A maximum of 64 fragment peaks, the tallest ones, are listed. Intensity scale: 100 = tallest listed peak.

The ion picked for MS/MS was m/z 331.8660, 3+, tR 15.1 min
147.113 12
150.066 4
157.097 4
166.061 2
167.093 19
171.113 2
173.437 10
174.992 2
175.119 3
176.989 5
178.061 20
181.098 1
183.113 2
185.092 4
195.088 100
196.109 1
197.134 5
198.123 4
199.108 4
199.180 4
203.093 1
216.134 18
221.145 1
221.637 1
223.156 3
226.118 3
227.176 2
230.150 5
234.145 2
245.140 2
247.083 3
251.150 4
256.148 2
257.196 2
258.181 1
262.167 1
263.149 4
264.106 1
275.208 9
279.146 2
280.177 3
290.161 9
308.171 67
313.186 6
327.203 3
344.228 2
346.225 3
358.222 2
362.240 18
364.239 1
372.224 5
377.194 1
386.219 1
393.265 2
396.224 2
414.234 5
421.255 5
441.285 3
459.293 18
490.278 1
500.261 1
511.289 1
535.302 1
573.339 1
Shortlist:
1. GHLLNPSKK | almost certain, 99%
Intensity explained: 74%; Bonds covered: 7 of 8; Protein match: inorganic diphosphatase (ppaC, Q18D73); Protein's organism: Clostridioides difficile; Neutral mass: 992.576 Da; Order not shown by the fragments: G1-H2
Interpreted peaks: 147.113 is y1; 157.097 is int(PS-CO); 167.093 is a2; 185.092 is int(PS); 195.088 is b2; 198.123 is int(SK-H2O); 199.180 is int(LL-CO); 216.134 is int(SK); 221.145 is y4-H2O++; 221.637 is y4-NH3++; 223.156 is int(HL-CO); 227.176 is int(LL); 230.150 is y4++; 251.150 is int(HL); 257.196 is y2-H2O; 258.181 is y2-NH3; 275.208 is y2; 280.177 is a3; 290.161 is b3-H2O; 308.171 is b3; 313.186 is int(PSK); 344.228 is y3-H2O; 362.240 is y3; 421.255 is b4; 441.285 is y4-H2O; 459.293 is y4; 535.302 is b5; 573.339 is y5

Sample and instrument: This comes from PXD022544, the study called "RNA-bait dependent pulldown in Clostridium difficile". Taxon: Clostridioides difficile 630. The sample: strain: 630; material: cell lysate; extract: RNA-bait pull-down eluate (streptavidin beads). Enzymatic digestion was performed using trypsin. Run on Orbitrap Fusion, fragmented with HCD.